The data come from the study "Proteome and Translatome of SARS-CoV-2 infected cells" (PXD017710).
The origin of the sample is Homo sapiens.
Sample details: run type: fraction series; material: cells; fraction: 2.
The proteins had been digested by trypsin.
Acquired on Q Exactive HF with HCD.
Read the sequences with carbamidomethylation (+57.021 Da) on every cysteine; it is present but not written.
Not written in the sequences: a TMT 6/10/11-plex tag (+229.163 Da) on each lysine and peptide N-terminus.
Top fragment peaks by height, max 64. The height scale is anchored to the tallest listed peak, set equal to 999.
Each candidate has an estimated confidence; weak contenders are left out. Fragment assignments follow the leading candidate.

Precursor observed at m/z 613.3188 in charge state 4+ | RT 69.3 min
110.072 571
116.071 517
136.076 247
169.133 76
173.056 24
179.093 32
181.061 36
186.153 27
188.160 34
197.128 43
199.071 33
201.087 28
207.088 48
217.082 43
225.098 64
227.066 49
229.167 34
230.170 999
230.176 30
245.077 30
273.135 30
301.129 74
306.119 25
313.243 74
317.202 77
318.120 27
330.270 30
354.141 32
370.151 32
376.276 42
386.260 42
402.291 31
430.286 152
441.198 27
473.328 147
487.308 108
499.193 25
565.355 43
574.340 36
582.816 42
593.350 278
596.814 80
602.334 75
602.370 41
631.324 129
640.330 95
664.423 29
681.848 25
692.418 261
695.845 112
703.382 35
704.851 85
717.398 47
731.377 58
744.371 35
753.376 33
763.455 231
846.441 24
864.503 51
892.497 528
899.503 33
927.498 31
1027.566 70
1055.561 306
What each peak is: 116.071: y1 | 473.328: y2 | 602.370: y3 | 717.398: y4 | 846.441: y5 | 317.202: b1 | 430.286: b2 | 593.350: b3 | 692.418: b4 | 763.455: b5 | 892.497: b6 | 1055.561: b7 | 596.814: b8^2+ | 640.330: b9^2+ | 704.851: b10^2+ | 753.376: b11^2+ | 927.498: y6-H2O | 631.324: b9-H2O^2+ | 695.845: b10-H2O^2+ | 744.371: b11-H2O^2+ | 402.291: a2 | 565.355: a3 | 664.423: a4 | 864.503: a6 | 1027.566: a7 | 169.133: int(PV-CO) | 197.128: int(PV) | 199.071: int(SE-H2O) | 201.087: int(AE) | 207.088: int(HS-H2O) | 217.082: int(SE) | 225.098: int(HS) | 227.066: int(ED-H2O) | 245.077: int(ED) | 273.135: int(YH-CO) | 301.129: int(YH) | 354.141: int(HSE) | 441.198: int(PVED) | 487.308: int(EK) | 602.334: int(DEK) | 731.377: int(EDEK) | 110.072: imm. H | 136.076: imm. Y | 230.170: tag ion
Peptide: SLYVAEYHSEPVEDEKP 0.99
Formula: C105[13C]8H170N22[15N]2O36; Monoisotopic mass: 2449.2419 Da; Precursor mass error: +1.7 ppm; Intensity explained: 90%; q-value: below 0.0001; Protein: Probable ATP-dependent RNA helicase DDX6 (DDX6, P26196); Precursor neutral mass: 2449.246 Da